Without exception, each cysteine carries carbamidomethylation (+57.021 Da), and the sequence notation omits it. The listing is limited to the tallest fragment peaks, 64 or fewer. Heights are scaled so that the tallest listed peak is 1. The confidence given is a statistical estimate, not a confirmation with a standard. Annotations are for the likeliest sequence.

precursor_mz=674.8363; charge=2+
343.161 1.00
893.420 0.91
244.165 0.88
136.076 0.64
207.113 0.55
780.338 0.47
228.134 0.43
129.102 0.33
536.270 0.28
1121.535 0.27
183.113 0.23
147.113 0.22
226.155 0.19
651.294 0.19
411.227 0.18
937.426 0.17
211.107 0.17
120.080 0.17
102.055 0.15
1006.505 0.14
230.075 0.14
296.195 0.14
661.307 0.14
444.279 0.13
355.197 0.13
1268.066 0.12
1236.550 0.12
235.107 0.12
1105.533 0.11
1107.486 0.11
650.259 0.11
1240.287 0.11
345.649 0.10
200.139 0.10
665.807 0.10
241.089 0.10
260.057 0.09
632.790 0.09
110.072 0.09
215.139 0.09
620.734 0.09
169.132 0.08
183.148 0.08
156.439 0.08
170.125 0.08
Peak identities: 102.055 -> immonium E | 129.102 -> y1-18 | 136.076 -> immonium Y | 147.113 -> y1 | 200.139 -> a2 | 211.107 -> b2-17 | 226.155 -> y2-18 | 228.134 -> b2 | 230.075 -> int(ND) | 244.165 -> y2 | 343.161 -> b3 | 355.197 -> y3-18 | 536.270 -> y4 | 651.294 -> y5 | 780.338 -> y6 | 893.420 -> y7 | 1006.505 -> y8 | 1121.535 -> y9
Possible identities: {"INDLLEDYEPK": "99%"}
Elemental formula: C60H93N13O22
Theoretical neutral mass: 1347.6558 Da
Mass error: +1.7 ppm
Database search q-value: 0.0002
Measured neutral mass: 1347.658 Da
Residues the ladder does not order: I1-N2, Y8-E9

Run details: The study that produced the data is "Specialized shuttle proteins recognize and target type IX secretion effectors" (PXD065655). The sample under study is from Flavobacterium johnsoniae. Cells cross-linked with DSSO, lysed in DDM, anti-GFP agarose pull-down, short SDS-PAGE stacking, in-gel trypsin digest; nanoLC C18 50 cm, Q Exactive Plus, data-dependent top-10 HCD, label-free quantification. Experimental condition: strain: CJ1827 (streptomycin-resistant derivative of ATCC 17061); material: cell lysate; medium: Casitone Yeast Extract (CYE); extract: anti-GFP co-immunoprecipitation after DSSO cross-linking. The digestion used trypsin. Run on Q Exactive Plus. The software merged each recognised isotope cluster into one peak at charge 1.